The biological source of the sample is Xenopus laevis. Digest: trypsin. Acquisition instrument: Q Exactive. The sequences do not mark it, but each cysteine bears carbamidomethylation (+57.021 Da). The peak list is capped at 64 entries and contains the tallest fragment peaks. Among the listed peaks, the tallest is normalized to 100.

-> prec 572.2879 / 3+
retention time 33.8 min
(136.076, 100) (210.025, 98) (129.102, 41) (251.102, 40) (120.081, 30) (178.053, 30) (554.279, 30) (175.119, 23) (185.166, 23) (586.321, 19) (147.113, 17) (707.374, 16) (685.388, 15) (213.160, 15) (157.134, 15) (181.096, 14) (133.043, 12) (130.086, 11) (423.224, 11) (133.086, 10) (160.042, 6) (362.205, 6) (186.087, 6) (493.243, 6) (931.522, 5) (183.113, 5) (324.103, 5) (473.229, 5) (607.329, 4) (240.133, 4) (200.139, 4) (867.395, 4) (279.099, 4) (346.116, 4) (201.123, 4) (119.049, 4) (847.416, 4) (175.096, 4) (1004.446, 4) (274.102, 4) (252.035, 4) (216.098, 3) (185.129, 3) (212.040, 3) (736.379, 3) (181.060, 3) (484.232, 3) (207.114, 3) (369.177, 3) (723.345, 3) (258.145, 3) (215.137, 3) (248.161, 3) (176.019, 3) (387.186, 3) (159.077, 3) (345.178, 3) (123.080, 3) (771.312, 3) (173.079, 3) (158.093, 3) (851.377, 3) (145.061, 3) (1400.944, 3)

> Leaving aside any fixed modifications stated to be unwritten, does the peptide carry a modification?
No, none to report.

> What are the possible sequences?
KASGEIVYCGQVFEK
Confidence in the match: confident
Runners-up: -

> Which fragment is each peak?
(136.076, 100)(Y immonium) (210.025, 98)(?) (129.102, 41)(y1-H2O) (251.102, 40)(?) (120.081, 30)(F immonium) (178.053, 30)(?) (554.279, 30)(?) (175.119, 23)(?) (185.166, 23)(?) (586.321, 19)(b6) (147.113, 17)(y1) (707.374, 16)(y6) (685.388, 15)(b7) (213.160, 15)(?) (157.134, 15)(?) (181.096, 14)(?) (133.043, 12)(C(cam) immonium) (130.086, 11)(y1-NH3) (423.224, 11)(y3) (133.086, 10)(?) (160.042, 6)(?) (362.205, 6)(?) (186.087, 6)(?) (493.243, 6)(?) (931.522, 5)(?) (183.113, 5)(b2-NH3) (324.103, 5)(?) (473.229, 5)(b5) (607.329, 4)(?) (240.133, 4)(?) (200.139, 4)(b2) (867.395, 4)(y7) (279.099, 4)(?) (346.116, 4)(CGQ internal) (201.123, 4)(?) (119.049, 4)(?) (847.416, 4)(?) (175.096, 4)(?) (1004.446, 4)(?) (274.102, 4)(SGE internal) (252.035, 4)(?) (216.098, 3)(ASG internal) (185.129, 3)(?) (212.040, 3)(?) (736.379, 3)(?) (181.060, 3)(?) (484.232, 3)(?) (207.114, 3)(?) (369.177, 3)(?) (723.345, 3)(?) (258.145, 3)(y2-H2O) (215.137, 3)(?) (248.161, 3)(?) (176.019, 3)(?) (387.186, 3)(SGEI internal) (159.077, 3)(?) (345.178, 3)(y6-H2O++) (123.080, 3)(?) (771.312, 3)(?) (173.079, 3)(?) (158.093, 3)(?) (851.377, 3)(?) (145.061, 3)(?) (1400.944, 3)(?)